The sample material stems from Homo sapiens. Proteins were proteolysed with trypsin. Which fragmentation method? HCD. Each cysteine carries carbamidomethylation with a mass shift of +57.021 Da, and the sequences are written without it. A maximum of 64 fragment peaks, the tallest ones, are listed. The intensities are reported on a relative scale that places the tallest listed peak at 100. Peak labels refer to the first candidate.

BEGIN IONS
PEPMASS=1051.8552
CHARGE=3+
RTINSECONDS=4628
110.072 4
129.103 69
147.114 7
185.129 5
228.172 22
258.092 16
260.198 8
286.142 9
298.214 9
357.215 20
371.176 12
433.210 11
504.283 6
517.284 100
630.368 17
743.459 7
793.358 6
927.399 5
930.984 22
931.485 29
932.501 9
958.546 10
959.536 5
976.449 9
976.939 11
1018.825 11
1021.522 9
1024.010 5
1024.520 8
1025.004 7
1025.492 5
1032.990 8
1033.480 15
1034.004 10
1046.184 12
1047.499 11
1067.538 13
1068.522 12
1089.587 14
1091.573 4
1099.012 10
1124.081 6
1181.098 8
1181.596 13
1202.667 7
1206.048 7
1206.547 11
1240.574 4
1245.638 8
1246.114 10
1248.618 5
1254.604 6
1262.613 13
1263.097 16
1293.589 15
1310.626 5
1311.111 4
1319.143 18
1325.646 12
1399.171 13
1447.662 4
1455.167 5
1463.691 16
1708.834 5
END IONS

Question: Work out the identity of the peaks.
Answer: 147.114 is y1+, 260.198 is y2+, 517.284 is y4+, 630.368 is y5+, 743.459 is y6+, 958.546 is y8+, 1089.587 is y9+, 1202.667 is y10+, 930.984 is y15++, 1024.010 is y17++, 1067.538 is y18++, 1124.081 is y19++, 1181.098 is y20++, 1325.646 is y22++, 1399.171 is y23++, 1463.691 is y24++, 1018.825 is y25+++, 228.172 is b2+, 357.215 is b3+, 504.283 is b4+, 793.358 is b6+, 1293.589 is b11+, 976.449 is b16++, 1032.990 is b17++, 1206.048 is b20++, 1319.143 is b22++, 1447.662 is b24++, 129.103 is y1-H2O+, 1455.167 is y24-NH3++, 1310.626 is b22-NH3++, 1046.184 is parent-NH3+++, 258.092 is internal PC, 371.176 is internal LPC, 931.485 is y15++ iso1, 1024.520 is y17++ iso1, 1181.596 is y20++ iso1, 1206.547 is b20++ iso1

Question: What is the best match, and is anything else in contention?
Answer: VKEFCENLSADCRENVIMSQILPCIK (confidence 99%)